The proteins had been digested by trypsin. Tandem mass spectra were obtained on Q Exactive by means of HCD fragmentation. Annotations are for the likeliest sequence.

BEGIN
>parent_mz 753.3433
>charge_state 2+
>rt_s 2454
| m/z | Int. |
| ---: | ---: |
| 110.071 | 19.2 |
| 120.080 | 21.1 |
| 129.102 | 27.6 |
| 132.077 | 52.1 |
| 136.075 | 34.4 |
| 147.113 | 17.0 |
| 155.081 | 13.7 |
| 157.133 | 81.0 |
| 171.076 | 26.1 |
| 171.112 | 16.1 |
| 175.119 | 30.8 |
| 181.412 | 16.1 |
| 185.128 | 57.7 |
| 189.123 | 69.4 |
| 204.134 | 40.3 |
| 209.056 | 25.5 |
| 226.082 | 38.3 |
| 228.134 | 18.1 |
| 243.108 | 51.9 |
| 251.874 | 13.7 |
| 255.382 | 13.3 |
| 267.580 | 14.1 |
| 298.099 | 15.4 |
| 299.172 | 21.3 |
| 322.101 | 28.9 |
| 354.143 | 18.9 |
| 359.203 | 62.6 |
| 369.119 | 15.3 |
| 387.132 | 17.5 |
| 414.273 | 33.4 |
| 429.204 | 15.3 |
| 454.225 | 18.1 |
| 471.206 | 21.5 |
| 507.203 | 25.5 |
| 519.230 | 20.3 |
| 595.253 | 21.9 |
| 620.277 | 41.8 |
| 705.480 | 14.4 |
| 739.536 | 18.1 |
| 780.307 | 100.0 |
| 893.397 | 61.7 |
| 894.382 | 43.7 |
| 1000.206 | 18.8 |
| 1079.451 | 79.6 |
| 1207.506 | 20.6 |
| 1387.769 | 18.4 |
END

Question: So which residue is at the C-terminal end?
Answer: Arginine (R).

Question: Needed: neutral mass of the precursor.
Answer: 1504.672 Da, i.e. (m/z − 1.00728) × 2.

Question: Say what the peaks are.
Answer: a2 (157.133); y1 (175.119); b2 (185.128); int LN (228.134); int NQ (243.108); b3 (299.172); y3 (359.203); y4 (519.230); y10-H2O++ (595.253); y5 (620.277); y6 (780.307); y7 (893.397); y9 (1079.451); y10 (1207.506)

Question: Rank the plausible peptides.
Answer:
* ALNQGEIC[+57.0215]TC[+57.0215]PSR, probability 0.99

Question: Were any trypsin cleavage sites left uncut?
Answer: There are none.

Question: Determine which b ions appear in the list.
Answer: b2 and b3.